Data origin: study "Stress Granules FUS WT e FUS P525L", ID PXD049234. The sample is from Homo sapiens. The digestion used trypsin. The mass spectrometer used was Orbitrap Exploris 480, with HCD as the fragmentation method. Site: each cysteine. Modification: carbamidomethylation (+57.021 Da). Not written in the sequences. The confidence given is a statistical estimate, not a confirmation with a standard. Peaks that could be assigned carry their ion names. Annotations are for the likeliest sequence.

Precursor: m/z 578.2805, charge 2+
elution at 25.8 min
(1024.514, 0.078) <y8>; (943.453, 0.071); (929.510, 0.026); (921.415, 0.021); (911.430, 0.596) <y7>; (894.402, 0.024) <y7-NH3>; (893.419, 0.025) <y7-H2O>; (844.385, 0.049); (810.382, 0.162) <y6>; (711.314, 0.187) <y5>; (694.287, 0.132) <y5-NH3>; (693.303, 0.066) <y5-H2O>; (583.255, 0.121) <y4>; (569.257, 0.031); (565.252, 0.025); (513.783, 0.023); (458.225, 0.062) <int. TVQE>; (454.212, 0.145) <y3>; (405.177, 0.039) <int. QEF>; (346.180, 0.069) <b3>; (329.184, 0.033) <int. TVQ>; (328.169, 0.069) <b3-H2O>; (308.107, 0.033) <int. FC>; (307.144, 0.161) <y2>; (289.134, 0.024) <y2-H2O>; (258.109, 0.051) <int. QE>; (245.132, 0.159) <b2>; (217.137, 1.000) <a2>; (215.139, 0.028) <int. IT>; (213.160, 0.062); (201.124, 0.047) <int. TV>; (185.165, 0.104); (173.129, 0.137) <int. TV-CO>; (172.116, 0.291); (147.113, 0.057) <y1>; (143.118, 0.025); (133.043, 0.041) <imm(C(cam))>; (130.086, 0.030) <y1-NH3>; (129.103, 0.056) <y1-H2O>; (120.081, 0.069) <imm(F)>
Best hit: MITVQEFCK - 0.99
Mods: only the fixed ones
Elemental formula: C50H82N12O15S2
Calculated monoisotopic mass: 1154.5464 Da
Share of listed intensity explained: 84%
Cleavages seen: 8 of 8
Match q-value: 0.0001
Protein: Kinesin-like protein KIF23 (KIF23, Q02241)
Residues: 198-206